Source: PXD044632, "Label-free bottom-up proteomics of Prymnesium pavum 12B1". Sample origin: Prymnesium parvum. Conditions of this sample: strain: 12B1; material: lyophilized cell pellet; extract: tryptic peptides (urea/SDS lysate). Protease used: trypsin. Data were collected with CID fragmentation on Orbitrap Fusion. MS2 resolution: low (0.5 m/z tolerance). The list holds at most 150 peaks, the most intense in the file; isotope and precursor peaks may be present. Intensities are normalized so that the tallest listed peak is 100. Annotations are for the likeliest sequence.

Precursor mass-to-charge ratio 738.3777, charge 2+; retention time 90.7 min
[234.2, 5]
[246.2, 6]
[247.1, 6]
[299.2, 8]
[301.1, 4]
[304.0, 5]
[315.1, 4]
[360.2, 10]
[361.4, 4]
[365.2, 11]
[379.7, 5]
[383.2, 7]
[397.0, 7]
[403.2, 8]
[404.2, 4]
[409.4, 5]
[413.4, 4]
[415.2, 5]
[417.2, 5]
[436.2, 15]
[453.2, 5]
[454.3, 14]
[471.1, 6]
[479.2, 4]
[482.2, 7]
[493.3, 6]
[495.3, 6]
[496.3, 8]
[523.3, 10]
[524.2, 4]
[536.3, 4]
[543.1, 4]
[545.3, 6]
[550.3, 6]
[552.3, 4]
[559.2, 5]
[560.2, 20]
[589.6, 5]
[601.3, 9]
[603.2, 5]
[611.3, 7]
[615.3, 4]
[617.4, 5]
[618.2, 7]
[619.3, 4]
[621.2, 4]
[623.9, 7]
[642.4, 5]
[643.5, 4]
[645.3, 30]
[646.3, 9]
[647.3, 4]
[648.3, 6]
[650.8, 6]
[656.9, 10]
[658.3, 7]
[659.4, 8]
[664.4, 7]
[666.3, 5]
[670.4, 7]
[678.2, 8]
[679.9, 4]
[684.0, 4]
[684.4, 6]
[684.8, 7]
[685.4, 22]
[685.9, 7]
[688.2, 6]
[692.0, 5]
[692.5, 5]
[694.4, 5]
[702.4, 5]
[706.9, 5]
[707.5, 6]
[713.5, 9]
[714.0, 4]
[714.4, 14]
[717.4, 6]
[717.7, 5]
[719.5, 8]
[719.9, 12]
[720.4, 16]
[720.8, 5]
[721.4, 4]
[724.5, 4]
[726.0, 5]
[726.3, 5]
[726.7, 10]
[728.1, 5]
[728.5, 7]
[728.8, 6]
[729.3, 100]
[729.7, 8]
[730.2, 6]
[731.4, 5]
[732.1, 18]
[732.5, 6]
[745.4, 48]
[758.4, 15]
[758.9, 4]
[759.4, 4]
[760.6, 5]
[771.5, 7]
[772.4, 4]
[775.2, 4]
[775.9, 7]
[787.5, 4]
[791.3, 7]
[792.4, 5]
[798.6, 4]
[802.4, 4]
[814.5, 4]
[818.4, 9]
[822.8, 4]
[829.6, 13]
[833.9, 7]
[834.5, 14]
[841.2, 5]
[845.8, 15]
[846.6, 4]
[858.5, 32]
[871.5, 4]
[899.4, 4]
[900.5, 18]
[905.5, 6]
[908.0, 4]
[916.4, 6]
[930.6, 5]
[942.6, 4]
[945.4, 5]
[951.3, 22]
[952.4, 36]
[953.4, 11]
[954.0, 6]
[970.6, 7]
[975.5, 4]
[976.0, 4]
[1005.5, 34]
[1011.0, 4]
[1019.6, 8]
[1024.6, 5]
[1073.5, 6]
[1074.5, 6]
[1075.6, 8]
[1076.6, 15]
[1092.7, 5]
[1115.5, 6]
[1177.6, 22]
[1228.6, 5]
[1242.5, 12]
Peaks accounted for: 234.2 y2 +SK, 560.2 y4 +YY, 688.2 y5 +Q, 745.4 y6 +G, 858.5 y7 +L, 1005.5 y8 +F, 1076.6 y9 +A, 1177.6 y10 +T, 299.2 b3 +QAV, 618.2 b6 +TAF, 916.4 b9 +LGQ, 1242.5 b11 +YY, 670.4 y5-H2O, 383.2 b4-NH3, 453.2 b5-H2O, 454.3 b5-NH3, 601.3 b6-NH3, 713.5 b7-H2O, 714.4 b7-NH3, 729.3 precursor-H2O(2+)
Peptide: QAVTAFLGQYYSK (99%)
Mods: none
Precursor mass error: -3.2 ppm
Bond coverage: 8 of 12
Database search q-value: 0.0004
Source protein: Peptidase S53 domain-containing protein (AB1Y20_018195, A0AB34JMS3)
Location: 218-230
Precursor neutral mass: 1474.741 Da